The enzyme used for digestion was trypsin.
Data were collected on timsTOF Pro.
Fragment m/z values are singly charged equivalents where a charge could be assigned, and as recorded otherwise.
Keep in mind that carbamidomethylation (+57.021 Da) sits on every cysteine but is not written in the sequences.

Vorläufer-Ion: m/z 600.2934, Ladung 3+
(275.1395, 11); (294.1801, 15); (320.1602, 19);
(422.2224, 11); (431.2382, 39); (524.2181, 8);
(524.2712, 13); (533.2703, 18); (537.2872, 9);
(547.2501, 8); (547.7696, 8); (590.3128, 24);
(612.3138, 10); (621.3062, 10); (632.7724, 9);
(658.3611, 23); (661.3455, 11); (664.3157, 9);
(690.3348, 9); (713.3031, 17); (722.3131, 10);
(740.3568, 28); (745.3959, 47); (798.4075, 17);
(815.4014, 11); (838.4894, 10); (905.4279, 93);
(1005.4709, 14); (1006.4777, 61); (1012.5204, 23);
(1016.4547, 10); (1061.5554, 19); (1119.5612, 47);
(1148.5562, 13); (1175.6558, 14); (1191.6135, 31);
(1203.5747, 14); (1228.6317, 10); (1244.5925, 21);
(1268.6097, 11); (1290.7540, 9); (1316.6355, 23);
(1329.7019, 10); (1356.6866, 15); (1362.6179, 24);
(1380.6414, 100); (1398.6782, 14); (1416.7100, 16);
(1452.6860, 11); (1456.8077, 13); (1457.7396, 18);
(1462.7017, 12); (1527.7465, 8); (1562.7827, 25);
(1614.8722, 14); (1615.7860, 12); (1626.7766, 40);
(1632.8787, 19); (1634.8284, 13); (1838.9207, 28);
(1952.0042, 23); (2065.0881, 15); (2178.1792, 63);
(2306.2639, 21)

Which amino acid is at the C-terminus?
K = lysine.

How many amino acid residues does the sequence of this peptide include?
Number of residues: 15.

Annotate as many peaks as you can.
1380.6414 [y11] | 905.4279 [y7] | 1006.4777 [y8] | 1119.5612 [y9] | 745.3959 [y6] | 1626.7766 [y13] | 431.2382 [y3] | 740.3568 [y12 2+] | 1562.7827 [y13-CH4SO] | 1362.6179 [y11-H2O] | 658.3611 [y5] | 1316.6355 [y11-CH4SO] | 320.1602 [b3] | 533.2703 [b5] | 294.1801 [y2]

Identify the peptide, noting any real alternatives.
TAFVNM[+15.9949]LTCSQVHFK - 99%